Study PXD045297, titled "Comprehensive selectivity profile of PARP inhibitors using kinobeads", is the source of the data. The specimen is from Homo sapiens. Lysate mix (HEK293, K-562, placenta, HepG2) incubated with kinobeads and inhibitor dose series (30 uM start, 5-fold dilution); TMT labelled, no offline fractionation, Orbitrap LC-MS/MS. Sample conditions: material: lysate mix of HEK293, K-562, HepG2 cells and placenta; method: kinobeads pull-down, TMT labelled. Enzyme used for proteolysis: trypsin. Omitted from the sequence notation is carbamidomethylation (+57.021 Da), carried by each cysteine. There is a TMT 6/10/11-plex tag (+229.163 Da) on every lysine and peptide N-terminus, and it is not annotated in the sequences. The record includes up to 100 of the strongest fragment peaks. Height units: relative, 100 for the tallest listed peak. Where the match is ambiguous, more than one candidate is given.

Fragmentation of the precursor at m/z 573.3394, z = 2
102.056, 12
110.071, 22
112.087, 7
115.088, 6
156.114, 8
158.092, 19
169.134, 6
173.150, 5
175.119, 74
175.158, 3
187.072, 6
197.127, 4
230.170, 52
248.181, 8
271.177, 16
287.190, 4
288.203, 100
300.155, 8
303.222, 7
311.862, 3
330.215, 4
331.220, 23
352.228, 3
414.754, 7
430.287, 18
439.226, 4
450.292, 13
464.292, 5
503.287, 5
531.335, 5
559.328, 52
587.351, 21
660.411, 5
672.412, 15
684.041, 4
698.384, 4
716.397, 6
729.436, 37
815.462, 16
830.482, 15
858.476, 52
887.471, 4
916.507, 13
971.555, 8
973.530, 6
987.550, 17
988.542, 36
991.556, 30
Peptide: TVELGELR
Posterior probability: 99%
Theoretical neutral mass: 1144.6655 Da
Error: -1.1 ppm
Intensity explained: 72%
Protein: Cyclin-G-associated kinase (GAK, O14976)
Position in protein: 32-39
Neutral mass: 1144.664 Da
Stretches of unproven order: none
Ions assigned: immonium E at 102.06 | immonium R-NH3 at 112.09 | y1-NH3+ at 158.09 | y1+ at 175.12 | internal GE at 187.07 | whole tag at 230.17 | y2-NH3+ at 271.18 | y2+ at 288.20 | internal ELG at 300.16 | a1+ at 303.22 | b1+ at 331.22 | b2+ at 430.29 | a3+ at 531.34 | b3+ at 559.33 | y5+ at 587.35 | b4+ at 672.41 | y6-H2O+ at 698.38 | y6+ at 716.40 | b5+ at 729.44 | y7+ at 815.46 | a6+ at 830.48 | b6+ at 858.48 | b7+ at 971.56